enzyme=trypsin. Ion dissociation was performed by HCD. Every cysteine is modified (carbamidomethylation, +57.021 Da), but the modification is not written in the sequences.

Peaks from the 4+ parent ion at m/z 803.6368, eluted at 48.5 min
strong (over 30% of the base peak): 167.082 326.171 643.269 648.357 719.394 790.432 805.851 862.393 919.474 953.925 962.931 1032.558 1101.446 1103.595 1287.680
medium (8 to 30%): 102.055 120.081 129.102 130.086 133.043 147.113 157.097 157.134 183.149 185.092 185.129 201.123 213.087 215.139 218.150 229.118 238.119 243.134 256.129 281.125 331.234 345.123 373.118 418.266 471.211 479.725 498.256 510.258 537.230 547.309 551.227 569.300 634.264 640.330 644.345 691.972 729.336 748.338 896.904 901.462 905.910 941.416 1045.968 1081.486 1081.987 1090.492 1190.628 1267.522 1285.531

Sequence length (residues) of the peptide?
It has 30 residues.

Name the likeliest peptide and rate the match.
KTHTTCPDCPSPIDLSNPSALEAATESLAK
Confidence: high, 99%

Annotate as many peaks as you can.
[(147.11, "y1"), (218.15, "y2"), (331.23, "y3"), (418.27, "y4"), (547.31, "y5"), (648.36, "y6"), (719.39, "y7"), (790.43, "y8"), (919.47, "y9"), (1032.56, "y10"), (1103.60, "y11"), (1190.63, "y12"), (1287.68, "y13"), (644.35, "y13++"), (569.30, "b5"), (729.34, "b6"), (941.42, "b8"), (471.21, "b8++"), (1101.45, "b9"), (551.23, "b9++"), (1285.53, "b11"), (643.27, "b11++"), (748.34, "b13++"), (805.85, "b14++"), (862.39, "b15++"), (905.91, "b16++"), (962.93, "b17++"), (1090.49, "b20++"), (129.10, "y1-H2O"), (130.09, "y1-NH3"), (201.12, "y2-NH3"), (901.46, "y9-H2O"), (1267.52, "b11-H2O"), (634.26, "b11-H2O++"), (896.90, "b16-H2O++"), (953.93, "b17-H2O++"), (1045.97, "b19-H2O++"), (1081.49, "b20-H2O++"), (1081.99, "b20-NH3++"), (157.10, "internal-PS-CO"), (157.13, "internal-AL-CO"), (167.08, "internal-PS-H2O"), (185.09, "internal-PS"), (185.13, "internal-AL"), (213.09, "internal-PD"), (215.14, "internal-LE-CO"), (229.12, "internal-ID"), (238.12, "internal-PSA-H2O"), (243.13, "internal-LE"), (256.13, "internal-PSA"), (326.17, "internal-PID"), (345.12, "internal-CPS"), (373.12, "internal-CPD"), (498.26, "internal-PSALE"), (510.26, "internal-PSPID"), (640.33, "internal-PIDLSN"), (102.06, "E immonium"), (133.04, "C(cam) immonium")]

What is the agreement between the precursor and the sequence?
The deviation from the calculated m/z of 803.6366 is +0.2 ppm.

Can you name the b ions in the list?
b5, b6, b8, b9, b11, b13, b14, b15, b16, b17 and b20.

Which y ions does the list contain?
y1, y2, y3, y4, y5, y6, y7, y8, y9, y10, y11, y12 and y13.